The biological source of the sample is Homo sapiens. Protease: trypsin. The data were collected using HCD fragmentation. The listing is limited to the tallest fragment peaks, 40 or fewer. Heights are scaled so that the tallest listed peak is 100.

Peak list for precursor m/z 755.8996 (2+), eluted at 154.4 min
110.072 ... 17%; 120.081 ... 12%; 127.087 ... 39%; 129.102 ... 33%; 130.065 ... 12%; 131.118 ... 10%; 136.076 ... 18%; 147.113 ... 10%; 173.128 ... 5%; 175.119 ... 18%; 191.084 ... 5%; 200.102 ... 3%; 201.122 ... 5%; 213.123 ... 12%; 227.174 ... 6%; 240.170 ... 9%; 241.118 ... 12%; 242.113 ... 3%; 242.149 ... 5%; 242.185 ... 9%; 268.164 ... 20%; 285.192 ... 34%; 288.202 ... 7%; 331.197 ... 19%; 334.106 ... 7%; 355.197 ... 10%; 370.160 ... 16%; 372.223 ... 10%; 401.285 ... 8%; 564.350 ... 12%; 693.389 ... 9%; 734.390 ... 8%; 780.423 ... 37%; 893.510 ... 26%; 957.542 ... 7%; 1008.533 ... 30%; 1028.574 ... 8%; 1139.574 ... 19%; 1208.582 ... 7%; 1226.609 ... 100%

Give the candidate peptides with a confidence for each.
(+43.01)-LKSMDLSEYIIR
Confidence in the match: 0.99

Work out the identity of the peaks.
| m/z | ion |
|---|---|
| 129.10 | a1 |
| 136.08 | imm. Y |
| 173.13 | int(LS-CO) |
| 175.12 | y1 |
| 201.12 | int(LS) |
| 227.17 | int(II) |
| 268.16 | b2-NH3 |
| 285.19 | b2 |
| 288.20 | y2 |
| 334.11 | int(SMD) |
| 355.20 | b3-NH3 |
| 372.22 | b3 |
| 401.29 | y3 |
| 564.35 | y4 |
| 693.39 | y5 |
| 780.42 | y6 |
| 893.51 | y7 |
| 1008.53 | y8 |
| 1139.57 | y9 |
| 1226.61 | y10 |

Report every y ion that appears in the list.
y1, y2, y3, y4, y5, y6, y7, y8, y9 and y10.

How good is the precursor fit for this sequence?
The error is -1.0 ppm relative to the theoretical m/z of 755.9003.

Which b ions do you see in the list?
b2 and b3.